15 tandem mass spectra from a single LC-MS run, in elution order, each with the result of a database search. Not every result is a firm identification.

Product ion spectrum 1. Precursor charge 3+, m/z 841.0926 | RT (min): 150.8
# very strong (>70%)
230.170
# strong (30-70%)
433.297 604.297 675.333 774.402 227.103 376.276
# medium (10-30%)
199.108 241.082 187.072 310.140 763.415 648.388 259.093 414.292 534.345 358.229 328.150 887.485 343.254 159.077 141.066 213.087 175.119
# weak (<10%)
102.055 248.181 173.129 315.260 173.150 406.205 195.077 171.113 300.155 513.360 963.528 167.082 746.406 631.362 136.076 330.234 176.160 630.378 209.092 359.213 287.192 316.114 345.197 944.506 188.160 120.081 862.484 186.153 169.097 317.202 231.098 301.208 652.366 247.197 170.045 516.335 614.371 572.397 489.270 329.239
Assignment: [TMT6plex]-GAMDAVIGEEEPETVDNTGK[TMT6plex] via the M+1 peak
Match confidence: 99%
Calculated monoisotopic mass: 2519.2467 Da
Intensity explained: 80%
Order taken from the database: E9-E13
Fragment ions:
230.170,tag ion
433.297,y2
604.297,b4
675.333,b5
774.402,b6
227.103,internal-EP
376.276,y1
199.108,internal-EP-CO
241.082,internal-EE-H2O
187.072,internal-DA
310.140,internal-PET-H2O
763.415,y5
648.388,y4
259.093,internal-EE
534.345,y3
358.229,b2
328.150,internal-PET
887.485,b7
159.077,internal-TG
141.066,internal-TG-H2O
213.087,internal-ET-H2O
102.055,imm. E
171.113,internal-AV
300.155,internal-IGE
963.528,y7
746.406,a6
631.362,y4-NH3
330.234,a2
630.378,y4-H2O
209.092,internal-EP-H2O
287.192,b1
316.114,internal-GEE
944.506,b8
862.484,y6
231.098,internal-ET
516.335,y3-H2O
489.270,b3

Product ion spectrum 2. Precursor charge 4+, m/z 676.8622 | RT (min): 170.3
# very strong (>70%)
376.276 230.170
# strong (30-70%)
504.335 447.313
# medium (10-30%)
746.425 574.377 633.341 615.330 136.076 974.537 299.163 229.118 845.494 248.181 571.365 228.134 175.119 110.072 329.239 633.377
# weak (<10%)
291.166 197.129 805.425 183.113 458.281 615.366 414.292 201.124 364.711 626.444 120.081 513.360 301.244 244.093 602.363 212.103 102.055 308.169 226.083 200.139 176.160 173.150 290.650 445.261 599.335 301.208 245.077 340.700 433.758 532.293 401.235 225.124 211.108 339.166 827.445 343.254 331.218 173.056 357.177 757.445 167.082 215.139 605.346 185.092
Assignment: [TMT6plex]-TNSTLVELNINENNLGDEGAK[TMT6plex] via the M+1 peak
Match confidence: 98%
Calculated monoisotopic mass: 2702.4128 Da
Intensity explained: 65%
Order taken from the database: L8-L15, G16-D17
Fragment ions:
376.276,y1
230.170,tag ion
504.335,y3
447.313,y2
746.425,b5
633.341,b4
615.330,b4-H2O
974.537,b7
229.118,internal-VE
845.494,b6
228.134,internal-LN
633.377,y4
197.129,internal-TL-H2O
805.425,y6
615.366,y4-H2O
201.124,internal-VE-CO
244.093,internal-NE
102.055,imm. E
226.083,internal-NE-H2O
200.139,internal-LN-CO
445.261,b2
245.077,internal-DE
532.293,b3
211.108,internal-VE-H2O
339.166,internal-ELN-H2O
331.218,b1
173.056,internal-GD
357.177,internal-ELN
215.139,internal-TL
605.346,a4

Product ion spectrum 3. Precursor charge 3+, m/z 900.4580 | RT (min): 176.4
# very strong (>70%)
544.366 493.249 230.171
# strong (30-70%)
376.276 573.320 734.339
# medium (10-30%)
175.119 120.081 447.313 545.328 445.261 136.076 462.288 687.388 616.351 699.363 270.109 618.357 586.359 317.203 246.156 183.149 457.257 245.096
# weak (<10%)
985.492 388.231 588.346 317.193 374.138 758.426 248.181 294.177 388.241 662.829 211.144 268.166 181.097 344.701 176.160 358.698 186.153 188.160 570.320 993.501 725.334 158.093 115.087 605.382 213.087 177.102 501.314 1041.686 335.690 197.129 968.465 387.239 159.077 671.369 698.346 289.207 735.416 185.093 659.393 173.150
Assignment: [TMT6plex]-GSGREPGDYGFDPLGFASDPAK[TMT6plex] via the M+1 peak
Match confidence: 90%
Calculated monoisotopic mass: 2697.3440 Da
Intensity explained: 58%
Order taken from the database: G1-R4, P6-D8, Y9-D12, P13-S18
Fragment ions:
544.366,y3
493.249,b8++
230.171,tag ion
376.276,y1
734.339,b12++
120.081,imm. F
447.313,y2
136.076,imm. Y
616.351,y10++
699.363,b5-NH3
270.109,internal-PGD
183.149,internal-PL-CO
985.492,b8
294.177,b4++
211.144,internal-PL
268.166,internal-PLG
358.698,b5++
570.320,b4-NH3
725.334,b12-H2O++
213.087,internal-DP
968.465,b8-NH3
159.077,internal-AS
185.093,internal-DP-CO
659.393,y4

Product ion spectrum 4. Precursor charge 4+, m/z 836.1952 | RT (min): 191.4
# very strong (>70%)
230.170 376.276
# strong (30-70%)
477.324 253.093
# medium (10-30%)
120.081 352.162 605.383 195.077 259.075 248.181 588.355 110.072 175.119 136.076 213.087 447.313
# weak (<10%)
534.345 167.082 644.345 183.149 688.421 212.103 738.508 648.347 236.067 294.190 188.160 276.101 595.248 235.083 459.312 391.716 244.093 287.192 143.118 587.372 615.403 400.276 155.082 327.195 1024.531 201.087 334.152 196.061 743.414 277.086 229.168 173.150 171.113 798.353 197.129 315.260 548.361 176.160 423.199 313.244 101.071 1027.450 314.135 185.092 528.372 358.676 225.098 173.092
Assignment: DHVAGDLGFDPLGLK[TMT6plex]PTDAAGLAEM[Oxidation]QTK[TMT6plex]
Match confidence: 80%
Fragment ions:
230.170,tag ion
376.276,y1
477.324,y2
253.093,b2
120.081,imm. F
352.162,b3
605.383,y3
259.075,internal-EM[Oxidation]-H2O
588.355,y3-NH3
110.072,imm. H
213.087,internal-DP
688.421,y4-CH4SO
212.103,b4++
738.508,internal-PLGLK[TMT6plex]
294.190,y3-H2O++
276.101,internal-M[Oxidation]Q
595.248,b6
235.083,b2-H2O
459.312,y2-H2O
244.093,internal-AGD
143.118,internal-VA-CO
587.372,y3-H2O
201.087,internal-AE
334.152,b3-H2O
277.086,internal-EM[Oxidation]
171.113,internal-VA
423.199,b4
101.071,imm. Q
1027.450,b10
314.135,internal-PTD
185.092,internal-DP-CO
528.372,internal-GLK[TMT6plex]
225.098,a2
173.092,internal-AE-CO

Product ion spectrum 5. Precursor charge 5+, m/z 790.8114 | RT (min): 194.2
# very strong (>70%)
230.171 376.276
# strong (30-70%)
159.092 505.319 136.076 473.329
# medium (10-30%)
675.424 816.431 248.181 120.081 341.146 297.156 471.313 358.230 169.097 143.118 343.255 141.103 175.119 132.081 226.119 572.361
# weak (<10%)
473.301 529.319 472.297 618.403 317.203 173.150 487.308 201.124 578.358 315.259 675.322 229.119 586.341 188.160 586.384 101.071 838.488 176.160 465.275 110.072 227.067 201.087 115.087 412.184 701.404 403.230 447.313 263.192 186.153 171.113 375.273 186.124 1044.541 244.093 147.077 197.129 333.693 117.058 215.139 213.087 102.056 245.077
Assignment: [TMT6plex]-QLTEDLDGASGLK[TMT6plex]EDDAWPAQPQDAYGLEK[TMT6plex] via the M+2 peak
Match confidence: 90%
Calculated monoisotopic mass: 3947.0045 Da
Intensity explained: 68%
Order taken from the database: L6-D7, G8-A25
Fragment ions:
230.171,tag ion
376.276,y1
159.092,imm. W
505.319,y2
136.076,imm. Y
675.424,y4
816.431,b5
341.146,internal-PQD
297.156,internal-PAQ
471.313,b2
358.230,b1
169.097,internal-PA
143.118,internal-GL-CO
141.103,internal-PA-CO
226.119,internal-QP
572.361,b3
618.403,y3
487.308,y2-H2O
201.124,internal-DL-CO
229.119,internal-DL
101.071,imm. Q
838.488,y5
227.067,internal-ED-H2O
412.184,internal-PQDA
701.404,b4
171.113,internal-GL
1044.541,b7
244.093,internal-QD
197.129,internal-LT-H2O
215.139,internal-LT
102.056,imm. E
245.077,internal-ED

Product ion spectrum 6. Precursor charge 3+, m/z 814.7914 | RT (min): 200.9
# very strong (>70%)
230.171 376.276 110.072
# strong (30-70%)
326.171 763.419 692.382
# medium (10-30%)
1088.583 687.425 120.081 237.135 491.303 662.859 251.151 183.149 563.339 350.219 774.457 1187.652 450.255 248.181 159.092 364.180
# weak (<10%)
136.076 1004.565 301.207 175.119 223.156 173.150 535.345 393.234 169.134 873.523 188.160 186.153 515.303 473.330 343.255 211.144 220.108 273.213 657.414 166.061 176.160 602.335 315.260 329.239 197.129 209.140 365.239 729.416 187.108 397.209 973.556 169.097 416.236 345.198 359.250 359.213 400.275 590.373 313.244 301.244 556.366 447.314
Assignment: [TMT6plex]-YGIEAPIDVHLMVSPVDK[TMT6plex] via the M+1 peak
Match confidence: 99%
Calculated monoisotopic mass: 2440.3442 Da
Intensity explained: 79%
Order taken from the database: P6-I7
Fragment ions:
230.171,tag ion
376.276,y1
110.072,imm. H
326.171,internal-PID
763.419,b5
692.382,b4
1088.583,b8
687.425,y4
237.135,internal-VH
491.303,y2
662.859,b10++
251.151,internal-HL
183.149,internal-PI-CO
563.339,b3
350.219,internal-VHL
774.457,y5
1187.652,b9
450.255,b2
136.076,imm. Y
1004.565,y7
223.156,internal-HL-CO
535.345,a3
393.234,b1
169.134,internal-PV-CO
873.523,y6
211.144,internal-PI
197.129,internal-PV
209.140,internal-VH-CO
365.239,a1
187.108,internal-VS
397.209,internal-APID
973.556,b7
169.097,internal-AP
359.250,y1-NH3
590.373,y3

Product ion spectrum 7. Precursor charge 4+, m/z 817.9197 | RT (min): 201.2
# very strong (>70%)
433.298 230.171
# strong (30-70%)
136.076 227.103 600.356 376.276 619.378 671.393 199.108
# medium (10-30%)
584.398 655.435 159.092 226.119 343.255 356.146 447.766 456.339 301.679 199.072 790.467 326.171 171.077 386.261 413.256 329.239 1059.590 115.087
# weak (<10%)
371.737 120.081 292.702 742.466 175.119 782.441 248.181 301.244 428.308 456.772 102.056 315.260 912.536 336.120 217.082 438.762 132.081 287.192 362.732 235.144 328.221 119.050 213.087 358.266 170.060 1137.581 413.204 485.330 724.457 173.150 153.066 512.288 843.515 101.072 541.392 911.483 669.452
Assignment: [TMT6plex]-LLQASTSEVYGDPEVSPQPEEYWGK[TMT6plex] via the M+1 peak
Match confidence: 99%
Calculated monoisotopic mass: 3266.6389 Da
Intensity explained: 68%
Order taken from the database: S7-E8, V9-Q18, P19-E20
Fragment ions:
433.298,y2
230.171,tag ion
136.076,imm. Y
227.103,internal-PE
376.276,y1
619.378,y3
199.108,internal-PE-CO
584.398,b3
655.435,b4
159.092,imm. W
226.119,internal-PQ
343.255,b1
356.146,internal-PEE
456.339,b2
301.679,y3-NH3++
199.072,internal-SE-H2O
326.171,internal-PEV
1059.590,b8
742.466,b5
782.441,y4
102.056,imm. E
315.260,a1
912.536,b7-H2O
336.120,internal-YGD
217.082,internal-SE
213.087,internal-DP
358.266,y1-H2O
1137.581,y7
413.204,internal-PEVS
724.457,b5-H2O
843.515,b6
101.072,imm. Q
911.483,y5

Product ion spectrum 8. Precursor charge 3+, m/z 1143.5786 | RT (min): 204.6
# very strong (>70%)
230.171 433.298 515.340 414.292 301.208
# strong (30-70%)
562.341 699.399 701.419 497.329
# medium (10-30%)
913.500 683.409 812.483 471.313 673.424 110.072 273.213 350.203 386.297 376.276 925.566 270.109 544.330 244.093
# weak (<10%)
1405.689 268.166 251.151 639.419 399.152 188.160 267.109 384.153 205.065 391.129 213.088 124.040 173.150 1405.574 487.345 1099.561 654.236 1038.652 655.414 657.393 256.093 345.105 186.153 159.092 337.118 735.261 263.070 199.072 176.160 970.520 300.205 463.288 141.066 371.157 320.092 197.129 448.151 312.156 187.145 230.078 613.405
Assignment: [TMT6plex]-ALTWPDGEGM[Oxidation]DQIVDDGGDATLLLHEGK[TMT6plex] via the M+1 peak
Match confidence: 99%
Calculated monoisotopic mass: 3426.7019 Da
Intensity explained: 86%
Order taken from the database: P5-D6, G9-T21
Fragment ions:
230.171,tag ion
433.298,y2
515.340,b3
414.292,b2
301.208,b1
562.341,y3
699.399,y4
701.419,b4
497.329,b3-H2O
913.500,b6
683.409,b4-H2O
812.483,y5
673.424,a4
110.072,imm. H
273.213,a1
350.203,y4++
386.297,a2
376.276,y1
925.566,y6
270.109,internal-PDG
544.330,y3-H2O
244.093,internal-DQ
251.151,internal-LH
399.152,internal-PDGE
267.109,internal-HE
205.065,internal-GM[Oxidation]
391.129,internal-M[Oxidation]DQ
213.088,internal-PD
487.345,a3
1099.561,b8
1038.652,y7
345.105,internal-DDGG
159.092,imm. W
263.070,internal-M[Oxidation]D
970.520,b7
463.288,y6++
320.092,internal-GM[Oxidation]D
448.151,internal-GM[Oxidation]DQ
230.078,internal-DGG

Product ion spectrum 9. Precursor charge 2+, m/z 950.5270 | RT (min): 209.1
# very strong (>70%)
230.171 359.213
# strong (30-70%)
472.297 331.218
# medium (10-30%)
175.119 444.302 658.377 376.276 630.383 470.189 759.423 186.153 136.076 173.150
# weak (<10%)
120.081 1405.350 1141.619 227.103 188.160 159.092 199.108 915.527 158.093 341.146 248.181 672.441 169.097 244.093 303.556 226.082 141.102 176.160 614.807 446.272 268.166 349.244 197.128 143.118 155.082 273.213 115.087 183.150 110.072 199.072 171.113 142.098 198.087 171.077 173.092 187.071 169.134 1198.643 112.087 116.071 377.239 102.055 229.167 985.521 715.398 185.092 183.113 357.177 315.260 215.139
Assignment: [TMT6plex]-ELWTPENELLTAVR
Match confidence: 99%
Calculated monoisotopic mass: 1899.0305 Da
Mass error: +4.7 ppm
Intensity explained: 76%
Order taken from the database: P5-E6, N7-E8, T11-V13
Fragment ions:
230.171,tag ion
359.213,b1
472.297,b2
331.218,a1
175.119,y1
444.302,a2
658.377,b3
630.383,a3
470.189,internal-PENE
759.423,b4
1141.619,y10
227.103,internal-PE
159.092,imm. W
199.108,internal-TP
915.527,y8
158.093,y1-NH3
341.146,internal-PEN
672.441,y6
244.093,internal-EN
226.082,internal-EN-H2O
446.272,y4
197.128,internal-LT-H2O
143.118,internal-AV-CO
155.082,internal-TA-H2O
171.113,internal-AV
173.092,internal-TA
112.087,imm. R-NH3
102.055,imm. E
985.521,b6
357.177,internal-NEL
215.139,internal-LT

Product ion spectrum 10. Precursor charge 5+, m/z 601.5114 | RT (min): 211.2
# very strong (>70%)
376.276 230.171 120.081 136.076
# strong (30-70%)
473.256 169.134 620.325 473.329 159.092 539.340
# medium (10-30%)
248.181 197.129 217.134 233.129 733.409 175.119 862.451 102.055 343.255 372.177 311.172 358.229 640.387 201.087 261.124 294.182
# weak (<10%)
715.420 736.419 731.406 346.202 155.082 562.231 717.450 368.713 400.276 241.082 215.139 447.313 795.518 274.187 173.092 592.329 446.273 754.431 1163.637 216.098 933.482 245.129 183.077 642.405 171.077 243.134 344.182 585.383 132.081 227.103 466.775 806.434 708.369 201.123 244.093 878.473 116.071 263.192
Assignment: [TMT6plex]-QDFLEAEPYWDQSTIPVNTYK[TMT6plex] via the M+1 peak
Match confidence: 99%
Calculated monoisotopic mass: 3001.5115 Da
Intensity explained: 73%
Order taken from the database: E7-V17
Fragment ions:
376.276,y1
230.171,tag ion
120.081,imm. F
136.076,imm. Y
473.256,b2
169.134,internal-PV-CO
620.325,b3
159.092,imm. W
539.340,y2
197.129,internal-PV
233.129,internal-PY-CO
733.409,b4
862.451,b5
102.055,imm. E
311.172,internal-PVN
358.229,b1
640.387,y3
201.087,internal-EA
261.124,internal-PY
736.419,y4-H2O
562.231,internal-PYWD
368.713,y4-H2O++
215.139,internal-TI
173.092,internal-EA-CO
592.329,a3
754.431,y4
216.098,internal-QS
933.482,b6
183.077,internal-EA-H2O
243.134,internal-LE
227.103,internal-EP
466.775,y6-H2O++
244.093,internal-DQ

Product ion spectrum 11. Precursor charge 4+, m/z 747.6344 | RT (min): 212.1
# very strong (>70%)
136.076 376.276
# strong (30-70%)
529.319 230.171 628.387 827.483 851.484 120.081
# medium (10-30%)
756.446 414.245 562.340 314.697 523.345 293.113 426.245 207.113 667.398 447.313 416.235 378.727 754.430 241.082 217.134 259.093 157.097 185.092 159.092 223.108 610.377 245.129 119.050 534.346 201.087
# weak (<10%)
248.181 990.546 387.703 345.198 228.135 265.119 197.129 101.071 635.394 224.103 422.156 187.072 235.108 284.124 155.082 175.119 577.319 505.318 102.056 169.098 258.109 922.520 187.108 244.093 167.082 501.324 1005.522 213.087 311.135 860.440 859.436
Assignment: [TMT6plex]-DALVQAYEELSSGSGGEAAAPSGSFK[TMT6plex] via the M+1 peak
Match confidence: 99%
Calculated monoisotopic mass: 2985.4973 Da
Intensity explained: 73%
Order taken from the database: E8-A19
Fragment ions:
136.076,imm. Y
376.276,y1
529.319,b3
230.171,tag ion
628.387,b4
827.483,b6
851.484,y6
120.081,imm. F
756.446,b5
523.345,y2
293.113,internal-YE
426.245,y6++
207.113,internal-AY-CO
667.398,y4
416.235,b2
754.430,y5
241.082,internal-EE-H2O
259.093,internal-EE
157.097,internal-PS-CO
185.092,internal-PS
610.377,y3
201.087,internal-EA
990.546,b7
345.198,b1
228.135,internal-VQ
265.119,internal-YE-CO
101.071,imm. Q
422.156,internal-YEE
187.072,internal-GE
235.108,internal-AY
102.056,imm. E
169.098,internal-AP
258.109,internal-GEA
922.520,y7
244.093,internal-GGE
167.082,internal-PS-H2O
501.324,a3

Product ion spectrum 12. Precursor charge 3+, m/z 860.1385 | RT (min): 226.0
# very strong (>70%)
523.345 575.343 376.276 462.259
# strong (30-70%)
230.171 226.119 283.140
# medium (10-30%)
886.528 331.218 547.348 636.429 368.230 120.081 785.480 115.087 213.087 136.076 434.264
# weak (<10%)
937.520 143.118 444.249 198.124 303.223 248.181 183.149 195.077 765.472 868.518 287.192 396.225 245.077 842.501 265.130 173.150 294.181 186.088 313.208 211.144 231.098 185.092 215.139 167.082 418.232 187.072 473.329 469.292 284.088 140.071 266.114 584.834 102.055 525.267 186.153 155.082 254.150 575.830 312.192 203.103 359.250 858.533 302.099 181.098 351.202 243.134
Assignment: [TMT6plex]-TMIPLTPQGIETEGDEIFK[TMT6plex] via the M+1 peak
Match confidence: 99%
Calculated monoisotopic mass: 2576.3813 Da
Intensity explained: 84%
Order taken from the database: P4-L5, P7-E13, G14-D15
Fragment ions:
523.345,y2
575.343,b3
376.276,y1
462.259,b2
230.171,tag ion
226.119,internal-PQ
283.140,internal-PQG
886.528,b6
331.218,b1
547.348,a3
636.429,y3
120.081,imm. F
785.480,b5
213.087,internal-ET-H2O
434.264,a2
937.520,y6
444.249,b2-H2O
198.124,internal-PQ-CO
303.223,a1
183.149,internal-IP-CO
765.472,y4
868.518,b6-H2O
396.225,internal-PQGI
245.077,internal-DE
294.181,internal-PLT-H2O
186.088,internal-QG
211.144,internal-IP
231.098,internal-ET
215.139,internal-LT
187.072,internal-EG
284.088,internal-EGD-H2O
102.055,imm. E
525.267,y7-NH3++
312.192,internal-PLT
203.103,internal-ET-CO
359.250,y1-NH3
858.533,a6
302.099,internal-EGD
243.134,internal-IE

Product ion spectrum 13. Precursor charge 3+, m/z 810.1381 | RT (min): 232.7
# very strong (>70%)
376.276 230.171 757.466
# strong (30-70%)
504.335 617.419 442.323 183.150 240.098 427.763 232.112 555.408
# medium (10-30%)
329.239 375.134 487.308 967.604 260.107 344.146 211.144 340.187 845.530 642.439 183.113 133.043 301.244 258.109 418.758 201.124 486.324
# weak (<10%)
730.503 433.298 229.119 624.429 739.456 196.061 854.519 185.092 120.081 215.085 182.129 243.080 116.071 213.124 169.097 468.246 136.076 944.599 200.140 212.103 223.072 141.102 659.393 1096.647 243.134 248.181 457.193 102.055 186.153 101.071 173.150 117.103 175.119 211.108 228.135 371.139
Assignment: [TMT6plex]-VLISDPIEQVC[Carbamidomethyl]VDILQK[TMT6plex] via the M+1 peak
Match confidence: 99%
Calculated monoisotopic mass: 2426.3860 Da
Intensity explained: 81%
Order taken from the database: Q9-C11
Fragment ions:
376.276,y1
230.171,tag ion
757.466,b5
504.335,y2
617.419,y3
442.323,b2
183.150,internal-PI-CO
240.098,internal-EQ-H2O
232.112,internal-VC[Carbamidomethyl]-CO
555.408,b3
329.239,b1
375.134,internal-C[Carbamidomethyl]VD
487.308,y2-NH3
967.604,b7
260.107,internal-VC[Carbamidomethyl]
211.144,internal-PI
340.187,internal-PIE
845.530,y5
642.439,b4
183.113,internal-IS-H2O
133.043,imm. C(cam)
301.244,a1
258.109,internal-EQ
201.124,internal-IS
486.324,y2-H2O
730.503,y4
229.119,internal-DI
624.429,b4-H2O
739.456,b5-H2O
854.519,b6
468.246,internal-PIEQ
944.599,y6
200.140,internal-QV-CO
1096.647,b8
243.134,internal-IE
102.055,imm. E
101.071,imm. Q
228.135,internal-QV

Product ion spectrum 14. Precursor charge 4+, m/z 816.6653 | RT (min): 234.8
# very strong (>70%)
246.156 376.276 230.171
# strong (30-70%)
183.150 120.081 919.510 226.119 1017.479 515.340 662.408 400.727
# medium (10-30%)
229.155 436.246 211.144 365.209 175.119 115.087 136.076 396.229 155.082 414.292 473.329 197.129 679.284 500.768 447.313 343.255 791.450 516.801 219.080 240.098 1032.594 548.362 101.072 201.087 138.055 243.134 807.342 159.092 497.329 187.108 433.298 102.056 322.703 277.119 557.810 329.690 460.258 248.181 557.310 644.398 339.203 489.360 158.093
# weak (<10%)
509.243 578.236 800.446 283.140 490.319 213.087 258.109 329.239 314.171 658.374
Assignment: [TMT6plex]-LATFEQLIDVAM[Oxidation]AESGPQVPLQTC[Carbamidomethyl]GDAR via the M+1 peak
Match confidence: 85%
Calculated monoisotopic mass: 3261.6213 Da
Intensity explained: 44%
Order taken from the database: I8-V19, P20-L21, C24-D26
Fragment ions:
246.156,y2
230.171,tag ion
120.081,imm. F
919.510,b6
1017.479,y9
515.340,b3
662.408,b4
175.119,y1
414.292,b2
679.284,y6
343.255,b1
791.450,b5
1032.594,b7
101.072,imm. Q
807.342,y7
497.329,b3-H2O
102.056,imm. E
644.398,b4-H2O
339.203,internal-PLQ
158.093,y1-NH3
509.243,y9++
578.236,y5
283.140,internal-GPQ

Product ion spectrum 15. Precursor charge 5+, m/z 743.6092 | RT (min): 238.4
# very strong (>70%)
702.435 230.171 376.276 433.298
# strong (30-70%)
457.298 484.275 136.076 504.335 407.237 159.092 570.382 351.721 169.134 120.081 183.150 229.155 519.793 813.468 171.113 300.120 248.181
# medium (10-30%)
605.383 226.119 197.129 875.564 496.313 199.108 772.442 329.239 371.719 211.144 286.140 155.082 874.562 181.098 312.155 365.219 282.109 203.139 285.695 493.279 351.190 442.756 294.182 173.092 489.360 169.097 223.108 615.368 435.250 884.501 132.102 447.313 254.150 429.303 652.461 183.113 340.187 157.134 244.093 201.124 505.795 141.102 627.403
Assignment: [TMT6plex]-GGILGDAATALSYGDLSAIPAPVDQWAAVPTAGK[TMT6plex] via the M+2 peak
Match confidence: 90%
Calculated monoisotopic mass: 3710.9925 Da
Intensity explained: 45%
Order taken from the database: G1-I3, D6-A7, T9-V29
Fragment ions:
702.435,y5
230.171,tag ion
376.276,y1
433.298,y2
457.298,b3
136.076,imm. Y
504.335,y3
159.092,imm. W
570.382,b4
351.721,y5++
813.468,b7
605.383,y4
286.140,internal-LGD
312.155,internal-PVD
365.219,internal-PAPV
884.501,b8
429.303,a3
244.093,internal-GDA
627.403,b5

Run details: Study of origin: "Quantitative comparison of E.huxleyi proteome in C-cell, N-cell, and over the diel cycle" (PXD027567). The sample was sourced from Emiliania huxleyi. Enzyme: trypsin. The measurements used Q Exactive HF as the mass spectrometer and HCD for fragmentation.